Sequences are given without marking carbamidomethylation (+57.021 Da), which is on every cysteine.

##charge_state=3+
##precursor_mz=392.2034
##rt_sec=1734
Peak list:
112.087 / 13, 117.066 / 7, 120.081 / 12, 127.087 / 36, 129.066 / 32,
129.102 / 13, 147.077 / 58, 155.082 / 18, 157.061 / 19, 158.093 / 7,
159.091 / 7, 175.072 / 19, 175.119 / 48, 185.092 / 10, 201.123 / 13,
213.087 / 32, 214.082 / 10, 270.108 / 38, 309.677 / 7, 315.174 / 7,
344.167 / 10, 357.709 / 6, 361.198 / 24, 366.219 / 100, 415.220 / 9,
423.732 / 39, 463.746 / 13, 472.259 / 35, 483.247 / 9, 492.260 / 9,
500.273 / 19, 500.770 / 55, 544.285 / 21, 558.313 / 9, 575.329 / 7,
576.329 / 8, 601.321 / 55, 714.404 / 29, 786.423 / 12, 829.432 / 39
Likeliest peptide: SSGPDLTRWR, 99%
Molecular formula: C50H79N17O16; Explained intensity: 86%; Bonds covered: 8 of 9; Order not shown by the fragments: T7-R8
What each peak is:
- imm(R-NH3), 112.09
- GP-CO internal, 127.09
- a2, 147.08
- GP internal, 155.08
- b2-H2O, 157.06
- y1-NH3, 158.09
- imm(W), 159.09
- b2, 175.07
- y1, 175.12
- PD-CO internal, 185.09
- PD internal, 213.09
- b3-H2O, 214.08
- GPD internal, 270.11
- y4²⁺, 309.68
- y7³⁺, 315.17
- y5-NH3²⁺, 357.71
- y2, 361.20
- y5²⁺, 366.22
- y6-NH3²⁺, 415.22
- y6²⁺, 423.73
- y7-NH3²⁺, 463.75
- y7²⁺, 472.26
- y8-NH3²⁺, 492.26
- y3-NH3, 500.27
- y8²⁺, 500.77
- y9²⁺, 544.29
- y4-NH3, 601.32
- y5-NH3, 714.40
- y6-NH3, 829.43

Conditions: The sample: run type: standard. Dissociation method: HCD. No biological sample was used; the peptides were synthesised.